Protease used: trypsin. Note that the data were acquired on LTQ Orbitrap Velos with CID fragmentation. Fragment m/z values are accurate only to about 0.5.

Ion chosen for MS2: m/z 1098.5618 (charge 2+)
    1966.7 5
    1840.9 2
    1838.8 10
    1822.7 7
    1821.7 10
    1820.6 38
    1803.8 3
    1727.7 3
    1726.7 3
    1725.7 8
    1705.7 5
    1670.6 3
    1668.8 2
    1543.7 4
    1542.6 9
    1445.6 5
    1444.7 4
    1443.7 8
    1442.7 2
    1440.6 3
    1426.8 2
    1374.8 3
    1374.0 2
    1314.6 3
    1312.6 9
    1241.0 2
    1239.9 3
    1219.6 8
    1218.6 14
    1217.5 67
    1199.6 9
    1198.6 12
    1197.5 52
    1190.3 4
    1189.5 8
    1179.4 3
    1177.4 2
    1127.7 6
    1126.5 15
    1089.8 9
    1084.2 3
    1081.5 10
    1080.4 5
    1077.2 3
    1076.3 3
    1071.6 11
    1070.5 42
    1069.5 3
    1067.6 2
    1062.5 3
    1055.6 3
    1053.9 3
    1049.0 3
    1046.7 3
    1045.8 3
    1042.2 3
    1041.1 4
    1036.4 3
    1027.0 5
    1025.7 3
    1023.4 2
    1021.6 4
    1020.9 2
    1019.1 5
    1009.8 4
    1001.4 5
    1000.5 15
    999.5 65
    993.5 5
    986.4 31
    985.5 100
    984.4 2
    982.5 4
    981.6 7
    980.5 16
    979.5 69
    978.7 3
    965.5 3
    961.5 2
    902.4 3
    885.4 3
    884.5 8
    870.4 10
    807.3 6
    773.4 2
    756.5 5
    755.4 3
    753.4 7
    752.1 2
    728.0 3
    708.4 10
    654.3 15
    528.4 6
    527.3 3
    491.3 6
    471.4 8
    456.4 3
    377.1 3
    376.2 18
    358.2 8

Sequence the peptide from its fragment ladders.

The precursor ion at m/z 1098.5618 carries charge 2+, so its neutral mass is 2195.109 Da.

Start at 19.018 (water plus a proton) and follow the y series from the C-terminus:
y1 376.2: +357.2 = K(+229.16)
y2 491.3: +115.1 = D
y3 654.3: +163.0 = Y
y4 753.4: +99.1 = V
y6 979.5: +226.1 = a gap that may be E + P, or L/I + L/I (this step gives no order)
y7 1126.5: +147.0 = F
y8 1197.5: +71.0 = A
y9 1312.6: +115.1 = D
y10 1440.6: +128.0 = Q
y11 1668.8: +228.2 = C(+125.05)
y12 1725.7: +56.9 = G
y13 1838.8: +113.1 = L/I
What is left from the last y ion to MH+: 357.3 = Q with the terminal +229.16

For the b series, read from the N-terminus and start from a proton (1.007):
b(n) 528.4: +527.4 = residues not identified by this step
b(n) 884.5: +356.1 = a gap that may be C(+125.05) + Q (this step gives no order)
b(n) 999.5: +115.0 = D
b(n) 1070.5: +71.0 = A
b(n) 1217.5: +147.0 = F
b(n) 1314.6: +97.1 = P
b(n) 1443.7: +129.1 = E
b(n) 1542.6: +98.9 = V
b(n) 1705.7: +163.1 = Y
b(n) 1820.6: +114.9 = D
The gap from the last b ion to the whole peptide (MH+, less water) is 357.5, which corresponds to K(+229.16)

[TMT6plex]-QLGC[Nethylmaleimide]QDAFPEVYDK[TMT6plex] is the matched peptide, and its calculated mass is 2195.097 Da. These steps cannot tell L from I.

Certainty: almost certain
Ion assignments:
y(1) 376.2
y(1) isotope 377.1
y(2) 491.3
b(3) 528.4
y(3) 654.3
y(4) 753.4
b(5) 884.5
b(5) isotope 885.4
y(6)-18 961.5
y(6) 979.5
y(6) isotope 980.5
b(6) 999.5
b(6) isotope 1000.5
b(7) 1070.5
b(7) isotope 1071.6
precursor-18^2+ 1089.8
y(7) 1126.5
y(7) isotope 1127.7
a(8) 1189.5
y(8) 1197.5
y(8) isotope 1198.6
b(8) 1217.5
b(8) isotope 1218.6
y(9) 1312.6
b(9) 1314.6
y(10) 1440.6
b(10) 1443.7
b(10) isotope 1444.7
b(11) 1542.6
b(11) isotope 1543.7
y(11) 1668.8
b(12) 1705.7
y(12) 1725.7
y(12) isotope 1726.7
b(13) 1820.6
b(13) isotope 1821.7
y(13) 1838.8